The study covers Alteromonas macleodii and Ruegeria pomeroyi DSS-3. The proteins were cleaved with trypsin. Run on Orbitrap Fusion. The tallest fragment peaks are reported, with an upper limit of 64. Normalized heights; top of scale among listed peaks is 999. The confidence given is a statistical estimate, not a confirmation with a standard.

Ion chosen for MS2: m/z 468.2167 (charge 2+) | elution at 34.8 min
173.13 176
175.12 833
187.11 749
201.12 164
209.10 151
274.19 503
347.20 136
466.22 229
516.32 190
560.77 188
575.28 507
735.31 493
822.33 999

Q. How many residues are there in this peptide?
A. It contains 8 residues.

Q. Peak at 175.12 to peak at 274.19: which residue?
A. The interval measures 99.07 and matches valine (V), residue mass 99.07.

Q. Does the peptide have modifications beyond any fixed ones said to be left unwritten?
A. Affirmative: carbamidomethylation on C3.

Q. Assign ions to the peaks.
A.
y1 +R: 175.12
y2 +V: 274.19
y5 +GDE: 575.28
y6 +C[Carbamidomethyl]: 735.31
y7 +S: 822.33
b2 +IS: 201.12
a2: 173.13

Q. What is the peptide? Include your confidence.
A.
1. ISC[Carbamidomethyl]GDEVR	99%

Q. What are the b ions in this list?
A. b2.

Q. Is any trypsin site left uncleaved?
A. Missed sites: 0.